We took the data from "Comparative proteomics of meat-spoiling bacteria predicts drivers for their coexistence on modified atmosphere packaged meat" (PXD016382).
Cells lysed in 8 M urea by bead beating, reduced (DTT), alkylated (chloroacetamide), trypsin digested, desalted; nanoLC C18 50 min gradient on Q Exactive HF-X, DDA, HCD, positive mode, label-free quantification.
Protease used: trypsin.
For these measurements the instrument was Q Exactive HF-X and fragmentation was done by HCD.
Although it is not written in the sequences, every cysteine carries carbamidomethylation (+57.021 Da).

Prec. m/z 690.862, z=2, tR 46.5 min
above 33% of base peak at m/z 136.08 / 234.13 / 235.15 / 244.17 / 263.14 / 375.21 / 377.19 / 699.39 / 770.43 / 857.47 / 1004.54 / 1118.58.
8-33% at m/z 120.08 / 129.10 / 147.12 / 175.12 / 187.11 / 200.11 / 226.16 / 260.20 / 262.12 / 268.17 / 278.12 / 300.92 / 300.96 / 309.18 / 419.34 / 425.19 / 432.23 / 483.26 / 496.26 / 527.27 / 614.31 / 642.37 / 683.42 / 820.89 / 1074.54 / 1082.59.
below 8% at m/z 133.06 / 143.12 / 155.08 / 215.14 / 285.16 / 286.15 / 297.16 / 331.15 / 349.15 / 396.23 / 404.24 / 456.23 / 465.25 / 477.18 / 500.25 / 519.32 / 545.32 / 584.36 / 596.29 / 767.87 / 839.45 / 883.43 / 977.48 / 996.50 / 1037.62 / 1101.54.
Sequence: VYNFSAGPAVMPK
Confidence: secure, 99%
Could also be: n/a
PTMs: none | Formula: C64H97N15O17S | Monoisotopic mass: 1379.6908 Da | Share of listed intensity explained: 74% | Backbone bonds with an ion: 10 of 12 | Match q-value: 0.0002 | From protein: Phosphoserine aminotransferase (serC, A0A2X0QJG9) | Protein positions: 5-17 | Species: Brochothrix thermosphacta | Precursor neutral mass: 1379.709 Da
Fragment matches: 147.12 y1, 244.17 y2, 375.21 y3, 545.32 y5, 642.37 y6, 699.39 y7, 770.43 y8, 857.47 y9, 1004.54 y10, 1118.58 y11, 263.14 b2, 377.19 b3, 129.10 y1-H2O, 226.16 y2-H2O, 839.45 y9-H2O, 235.15 a2, 155.08 internal GP, 234.13 internal NF-CO, 262.12 internal NF, 268.17 internal PAV, 278.12 internal YN, 297.16 internal AGPA, 331.15 internal NFS-H2O, 349.15 internal NFS, 425.19 internal YNF, 496.26 internal PAVMP, 120.08 imm F, 136.08 imm Y